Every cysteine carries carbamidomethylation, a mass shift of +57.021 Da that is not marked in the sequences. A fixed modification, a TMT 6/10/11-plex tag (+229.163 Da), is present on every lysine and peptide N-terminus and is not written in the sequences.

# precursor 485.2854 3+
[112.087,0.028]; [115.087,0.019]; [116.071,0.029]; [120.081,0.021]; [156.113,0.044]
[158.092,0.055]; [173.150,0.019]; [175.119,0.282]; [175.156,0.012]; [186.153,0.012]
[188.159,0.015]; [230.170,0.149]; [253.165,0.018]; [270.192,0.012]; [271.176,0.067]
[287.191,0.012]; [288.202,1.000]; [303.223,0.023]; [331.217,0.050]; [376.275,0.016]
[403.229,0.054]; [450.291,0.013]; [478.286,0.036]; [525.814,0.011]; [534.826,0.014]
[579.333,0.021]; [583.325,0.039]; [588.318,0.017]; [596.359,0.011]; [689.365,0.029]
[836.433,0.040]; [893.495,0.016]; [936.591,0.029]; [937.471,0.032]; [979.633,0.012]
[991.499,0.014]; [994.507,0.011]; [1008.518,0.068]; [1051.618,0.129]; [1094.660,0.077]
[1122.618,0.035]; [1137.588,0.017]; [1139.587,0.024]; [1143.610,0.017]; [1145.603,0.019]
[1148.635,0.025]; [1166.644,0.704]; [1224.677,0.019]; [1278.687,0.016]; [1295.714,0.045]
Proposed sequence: TFTKDDIR
Assignment confidence: 0.99
Modified residues: only the fixed ones | Calculated monoisotopic mass: 1452.8342 Da | Explained intensity: 79% | Measured neutral mass: 1452.834 Da
Ion assignments:
ion	m/z
imm(R-NH3)	112.09
imm(F)	120.08
y1-NH3	158.09
y1	175.12
tag ion	230.17
y2-H2O	270.19
y2-NH3	271.18
y2	288.20
a1	303.22
b1	331.22
y3	403.23
a2	450.29
b2	478.29
b3	579.33
internal-KDD	588.32
internal-TKDD	689.37
b4	936.59
b5	1051.62
b6-H2O	1148.64
b6	1166.64

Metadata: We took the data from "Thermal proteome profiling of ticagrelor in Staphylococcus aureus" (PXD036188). The biological material was derived from Staphylococcus aureus. Recorded for this sample: tmt mix: ticagrelor doses and temperatures (2D thermal proteome profiling). Proteolytic enzyme: trypsin. Instrument of acquisition: Q Exactive.